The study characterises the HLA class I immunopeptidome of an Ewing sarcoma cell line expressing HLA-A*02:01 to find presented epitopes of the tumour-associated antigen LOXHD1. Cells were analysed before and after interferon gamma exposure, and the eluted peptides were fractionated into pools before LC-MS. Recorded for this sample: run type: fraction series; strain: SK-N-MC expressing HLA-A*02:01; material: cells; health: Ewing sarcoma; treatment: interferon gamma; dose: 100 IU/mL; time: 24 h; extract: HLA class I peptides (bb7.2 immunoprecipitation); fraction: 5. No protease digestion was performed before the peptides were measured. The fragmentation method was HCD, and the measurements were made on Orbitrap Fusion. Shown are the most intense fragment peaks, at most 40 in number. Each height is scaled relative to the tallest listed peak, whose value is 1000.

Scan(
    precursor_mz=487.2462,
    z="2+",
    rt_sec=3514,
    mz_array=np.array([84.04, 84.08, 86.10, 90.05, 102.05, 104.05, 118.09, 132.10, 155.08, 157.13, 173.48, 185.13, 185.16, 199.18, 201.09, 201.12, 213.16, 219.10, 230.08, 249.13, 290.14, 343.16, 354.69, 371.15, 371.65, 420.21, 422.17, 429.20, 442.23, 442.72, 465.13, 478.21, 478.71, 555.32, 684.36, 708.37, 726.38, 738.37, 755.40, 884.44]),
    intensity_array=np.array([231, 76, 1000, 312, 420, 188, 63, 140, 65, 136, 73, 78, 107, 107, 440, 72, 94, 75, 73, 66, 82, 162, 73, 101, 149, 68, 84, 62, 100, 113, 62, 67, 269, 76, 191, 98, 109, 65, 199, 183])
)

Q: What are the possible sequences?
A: VLNDLEAEA
Estimated probability: 0.99

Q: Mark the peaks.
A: {"imm L/I": 86.10, "y2-H2O": 201.09, "imm E": 102.05, "y1": 90.05, "imm E-H2O": 84.04, "b7": 755.40, "b6": 684.36, "b8": 884.44, "int. LND": 343.16, "a2": 185.16, "b4": 442.23, "b2": 213.16, "y3": 290.14, "b5": 555.32, "y2": 219.10, "int. ND": 230.08, "b7-NH3": 738.37, "int. DLEA": 429.20}

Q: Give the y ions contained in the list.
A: y1, y2 and y3.

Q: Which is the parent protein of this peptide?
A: Nucleolar protein 16 (NOP16, Q9Y3C1), residues 93 to 101.

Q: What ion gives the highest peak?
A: At m/z 86.10 the ion is imm L/I, which denotes the immonium ion of leucine or isoleucine.